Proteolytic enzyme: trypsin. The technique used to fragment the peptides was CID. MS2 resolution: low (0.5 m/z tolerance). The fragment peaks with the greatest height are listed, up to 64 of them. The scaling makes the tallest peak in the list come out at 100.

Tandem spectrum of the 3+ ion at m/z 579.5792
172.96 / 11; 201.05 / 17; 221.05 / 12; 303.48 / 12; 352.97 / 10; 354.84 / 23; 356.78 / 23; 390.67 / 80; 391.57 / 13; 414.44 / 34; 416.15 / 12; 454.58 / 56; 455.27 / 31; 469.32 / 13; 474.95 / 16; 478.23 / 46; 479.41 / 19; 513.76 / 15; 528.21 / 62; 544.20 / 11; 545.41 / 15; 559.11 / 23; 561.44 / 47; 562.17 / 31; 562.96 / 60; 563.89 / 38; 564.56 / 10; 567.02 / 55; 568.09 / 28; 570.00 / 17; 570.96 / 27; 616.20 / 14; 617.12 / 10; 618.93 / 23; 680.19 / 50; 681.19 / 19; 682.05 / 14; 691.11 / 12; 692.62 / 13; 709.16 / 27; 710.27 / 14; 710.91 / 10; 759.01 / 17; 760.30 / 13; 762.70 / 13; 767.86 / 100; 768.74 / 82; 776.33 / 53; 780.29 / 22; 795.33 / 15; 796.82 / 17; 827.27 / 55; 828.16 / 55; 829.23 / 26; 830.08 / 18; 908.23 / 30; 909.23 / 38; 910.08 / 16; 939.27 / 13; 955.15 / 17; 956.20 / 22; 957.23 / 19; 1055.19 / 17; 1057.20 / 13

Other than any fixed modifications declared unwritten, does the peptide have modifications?
None.

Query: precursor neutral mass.
1735.716 Da, where the mass equals 3 times (m/z − 1.00728).

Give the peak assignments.
172.96: a(2) | 201.05: b(2) | 352.97: y(3) | 390.67: b(7)²⁺ | 454.58: b(8)²⁺ | 528.21: b(9)²⁺ | 544.20: b(5)-H2O | 562.17: b(5) | 692.62: b(12)²⁺ | 709.16: b(6) | 710.27: b(6) iso1 | 780.29: b(7) | 908.23: b(8) | 939.27: y(8)-H2O

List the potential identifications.
TVMDDFAQFLDTCCK, probability 90%

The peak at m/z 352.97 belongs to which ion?
The ion y(3) gives the peak at m/z 352.97; it corresponds to the last 3 residues (CCK), charge 1+.

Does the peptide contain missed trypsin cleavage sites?
Zero.

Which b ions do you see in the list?
b2, b5, b6, b7, b8, b9 and b12.